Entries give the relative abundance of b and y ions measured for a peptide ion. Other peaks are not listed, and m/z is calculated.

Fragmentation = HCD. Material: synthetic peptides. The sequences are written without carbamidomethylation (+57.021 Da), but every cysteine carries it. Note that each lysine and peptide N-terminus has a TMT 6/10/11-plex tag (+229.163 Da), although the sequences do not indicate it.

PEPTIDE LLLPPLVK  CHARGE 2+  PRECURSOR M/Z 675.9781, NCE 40
343.254	0.58 (b1)
376.276	0.29 (y1)
391.771	0.09 (y5++)
456.338	0.86 (b2)
475.344	0.16 (y2)
569.422	0.53 (b3)
588.428	0.09 (y3)
666.475	0.02 (b4)
685.481	0.32 (y4)
782.534	1.00 (y5)
876.612	0.01 (b6)
895.618	0.08 (y6)
1008.702	0.04 (y7)

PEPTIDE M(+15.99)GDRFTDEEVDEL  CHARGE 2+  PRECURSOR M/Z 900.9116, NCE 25
261.145	0.02 (y2)
376.171	0.03 (y3)
377.206	0.02 (b1)
475.240	0.02 (y4)
477.239	0.01 (b6++)
534.753	0.31 (b7++)
549.254	0.13 (b3)
599.274	0.08 (b8++)
663.795	0.17 (b9++)
705.355	0.02 (b4)
712.812	0.01 (y12++)
713.330	0.21 (b10++)
733.325	0.04 (y6)
770.843	1.00 (b11++)
835.364	0.57 (b12++)
953.471	0.01 (b6)
1068.498	0.06 (b7)
1252.569	0.07 (y10)
1326.583	0.02 (b9)
1424.618	0.02 (y12)
1425.652	0.03 (b10)

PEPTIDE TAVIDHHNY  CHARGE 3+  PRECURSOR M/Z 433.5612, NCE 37
182.081	0.05 (y1)
296.124	0.03 (y2)
331.218	0.25 (b1)
402.255	1.00 (b2)
433.183	0.14 (y3)
433.750	0.03 (b6++)
501.323	0.62 (b3)
559.301	0.01 (b8++)
570.242	0.04 (y4)
614.407	0.07 (b4)
685.269	0.04 (y5)
729.434	0.37 (b5)
798.353	0.02 (y6)
866.493	0.11 (b6)

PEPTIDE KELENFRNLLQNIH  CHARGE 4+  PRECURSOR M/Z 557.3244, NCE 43
156.077	1.00 (y1)
269.161	0.04 (y2)
294.218	0.03 (b1++)
358.739	0.09 (b2++)
383.204	0.01 (y3)
415.281	0.05 (b3++)
459.275	0.07 (b7+++)
479.802	0.07 (b4++)
497.289	0.18 (b8+++)
534.984	0.13 (b9+++)
536.824	0.10 (b5++)
572.678	0.12 (b10+++)
587.428	0.02 (b1)
610.358	0.05 (b6++)
615.365	0.14 (b11+++)
653.379	0.09 (b12+++)
688.409	0.02 (b7++)
737.430	0.08 (y6)
745.430	0.03 (b8++)
801.972	0.05 (b9++)
858.514	0.06 (b10++)
922.543	0.04 (b11++)
979.565	0.03 (b12++)

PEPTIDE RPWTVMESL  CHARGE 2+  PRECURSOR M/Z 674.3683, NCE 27
132.102	0.08 (y1)
219.134	0.30 (y2)
348.177	0.04 (y3)
385.729	0.02 (b4++)
386.271	0.18 (b1)
435.263	0.13 (b5++)
479.217	0.05 (y4)
500.784	0.22 (b6++)
565.305	1.00 (b7++)
608.821	0.78 (b8++)
770.451	0.03 (b4)
869.519	0.06 (b5)
962.465	0.06 (y8)
1000.560	0.06 (b6)
1129.603	0.13 (b7)

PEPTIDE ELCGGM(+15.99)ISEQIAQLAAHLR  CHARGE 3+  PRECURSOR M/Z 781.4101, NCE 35
175.119	0.15 (y1)
284.172	0.01 (y5++)
288.203	0.09 (y2)
340.714	0.02 (y6++)
359.213	0.06 (b1)
425.262	0.13 (y3)
440.262	0.03 (y8++)
472.297	0.07 (b2)
496.299	0.18 (y4)
496.804	0.02 (y9++)
567.336	0.37 (y5)
632.328	0.12 (b3)
680.420	0.33 (y6)
689.349	0.08 (b4)
746.370	0.65 (b5)
808.479	0.37 (y7)
879.516	1.00 (y8)
893.406	0.75 (b6)
992.600	0.37 (y9)
1006.490	0.30 (b7)
1120.659	0.22 (y10)
1222.565	0.14 (b9)
1249.701	0.14 (y11)
1336.733	0.18 (y12)
1350.623	0.11 (b10)
1449.817	0.02 (y13)
1463.707	0.02 (b11)
1534.744	0.02 (b12)

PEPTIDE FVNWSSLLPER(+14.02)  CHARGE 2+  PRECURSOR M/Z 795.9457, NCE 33
189.135	1.00 (y1)
318.177	0.02 (y2)
377.239	0.87 (b1)
415.230	0.41 (y3)
476.307	0.57 (b2)
528.314	0.12 (y4)
590.350	0.39 (b3)
641.398	0.07 (y5)
728.430	0.12 (y6)
776.429	0.22 (b4)
815.462	0.31 (y7)
863.461	0.13 (b5)
950.493	0.18 (b6)
1001.541	0.17 (y8)
1063.577	0.31 (b7)
1115.584	0.35 (y9)
1176.661	0.49 (b8)
1214.653	0.31 (y10)
1402.757	0.14 (b10)

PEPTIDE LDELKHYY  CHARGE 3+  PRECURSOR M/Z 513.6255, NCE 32
182.081	0.04 (y1)
345.145	0.10 (y2)
458.281	0.09 (b2)
476.776	0.02 (y5++)
482.203	0.05 (y3)
529.337	1.00 (b5++)
541.298	0.03 (y6++)
587.324	0.11 (b3)
597.866	0.65 (b6++)
700.408	0.03 (b4)
839.461	0.02 (y4)

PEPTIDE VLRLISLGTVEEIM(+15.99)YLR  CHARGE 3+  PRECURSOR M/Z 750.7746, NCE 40
175.119	0.50 (y1)
288.203	0.09 (y2)
299.716	0.21 (b3++)
329.239	0.14 (b1)
356.258	0.05 (b4++)
412.800	0.04 (b5++)
442.323	0.21 (b2)
451.266	0.13 (y3)
456.316	0.15 (b6++)
512.858	0.07 (b7++)
541.368	0.15 (b8++)
591.892	0.38 (b9++)
598.302	0.02 (y4)
598.424	0.03 (b3)
641.426	0.29 (b10++)
705.948	0.75 (b11++)
711.386	0.04 (y5)
770.469	1.00 (b12++)
824.592	0.04 (b5)
827.011	0.17 (b13++)
840.428	0.04 (y6)
900.529	0.02 (b14++)
911.624	0.05 (b6)
969.471	0.05 (y7)
1024.708	0.05 (b7)
1081.729	0.06 (b8)
1182.777	0.11 (b9)
1281.846	0.04 (b10)
1410.888	0.04 (b11)
1539.931	0.07 (b12)

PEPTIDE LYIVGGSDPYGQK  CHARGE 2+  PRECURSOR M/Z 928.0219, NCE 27
343.254	0.26 (b1)
376.276	0.19 (y1)
504.334	0.04 (y2)
506.318	0.27 (b2)
561.356	0.10 (y3)
618.825	0.01 (y10++)
619.402	0.33 (b3)
718.470	0.29 (b4)
724.419	0.01 (y4)
756.898	0.02 (y12++)
775.492	0.07 (b5)
821.472	1.00 (y5)
832.513	0.04 (b6)
936.499	0.05 (y6)
1023.531	0.03 (y7)
1034.572	0.66 (b8)
1080.552	0.08 (y8)
1137.574	0.31 (y9)
1236.642	0.22 (y10)
1294.688	0.04 (b10)
1349.726	0.10 (y11)
1351.710	0.02 (b11)
1479.768	0.03 (b12)
1512.790	0.10 (y12)

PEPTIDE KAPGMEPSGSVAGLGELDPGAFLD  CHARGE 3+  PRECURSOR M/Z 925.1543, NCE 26
247.129	0.04 (y2)
394.197	0.06 (y3)
536.815	0.04 (b6++)
619.309	0.45 (y6)
628.857	0.02 (b8++)
658.465	0.03 (b2)
700.884	0.08 (b10++)
734.336	0.08 (y7)
750.418	0.16 (b11++)
785.937	0.21 (b12++)
814.448	0.21 (b13++)
870.990	0.31 (b14++)
899.500	0.09 (b15++)
964.022	0.28 (b16++)
1020.564	0.22 (b17++)
1072.623	0.06 (b6)
1078.077	1.00 (b18++)
1190.633	0.16 (b21++)
1264.167	0.05 (b22++)

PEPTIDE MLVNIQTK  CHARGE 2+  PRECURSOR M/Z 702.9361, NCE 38
361.211	1.00 (b1)
376.276	0.38 (y1)
474.295	0.73 (b2)
477.323	0.38 (y2)
573.363	0.34 (b3)
605.382	0.29 (y3)
687.406	0.39 (b4)
718.466	0.13 (y4)
800.490	0.15 (b5)
832.509	0.23 (y5)
928.549	0.10 (b6)
931.577	0.14 (y6)
1029.596	0.03 (b7)
1044.661	0.12 (y7)

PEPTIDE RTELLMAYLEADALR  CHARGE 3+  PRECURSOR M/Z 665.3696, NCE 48
175.119	0.74 (y1)
193.639	0.05 (b1++)
244.163	0.05 (b2++)
288.203	0.07 (y2)
308.684	1.00 (b3++)
359.240	0.78 (y3)
365.226	0.33 (b4++)
386.271	0.09 (b1)
421.768	0.43 (b5++)
474.267	0.08 (y4)
487.289	0.33 (b6++)
522.807	0.18 (b7++)
545.304	0.20 (y5)
604.339	0.06 (b8++)
616.362	0.23 (b3)
674.347	0.16 (y6)
729.446	0.17 (b4)
787.431	0.10 (y7)
842.530	0.16 (b5)
950.494	0.05 (y8)
973.570	0.08 (b6)
1021.531	0.04 (y9)
1044.607	0.06 (b7)
1152.572	0.01 (y10)
1207.671	0.01 (b8)